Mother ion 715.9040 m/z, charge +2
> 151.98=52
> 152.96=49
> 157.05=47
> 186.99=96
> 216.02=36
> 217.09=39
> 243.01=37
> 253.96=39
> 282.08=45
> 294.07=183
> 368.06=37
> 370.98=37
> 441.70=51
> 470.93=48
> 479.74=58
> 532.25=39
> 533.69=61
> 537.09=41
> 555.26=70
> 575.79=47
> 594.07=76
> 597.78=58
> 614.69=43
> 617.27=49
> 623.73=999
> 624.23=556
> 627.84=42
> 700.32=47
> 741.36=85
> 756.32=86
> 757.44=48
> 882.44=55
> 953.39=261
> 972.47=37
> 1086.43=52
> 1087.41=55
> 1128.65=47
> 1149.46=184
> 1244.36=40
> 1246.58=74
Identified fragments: [(253.96, "a3"), (282.08, "b3"), (623.73, "y12^2"), (741.36, "y7"), (953.39, "y9"), (1149.46, "y11"), (1246.58, "y12")]
ID: ALPPVPDEVAAPVR (strong)
Modified residues: none
Molecular formula: C65H107N17O19
Theoretical neutral mass: 1429.7929 Da
Intensity explained: 42%
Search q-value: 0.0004
Neutral mass: 1429.793 Da

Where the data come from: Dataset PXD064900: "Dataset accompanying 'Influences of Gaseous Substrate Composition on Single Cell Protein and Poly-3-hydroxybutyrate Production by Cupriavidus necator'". Taxonomy: Cupriavidus necator H16. Sample details: strain: H16 (ATCC 17699); material: cell pellet; medium: defined minimal medium DSM 55 modified. The protease used was trypsin. Mass spectrometer used: Orbitrap Fusion Lumos. MS2 resolution: low (0.5 m/z tolerance).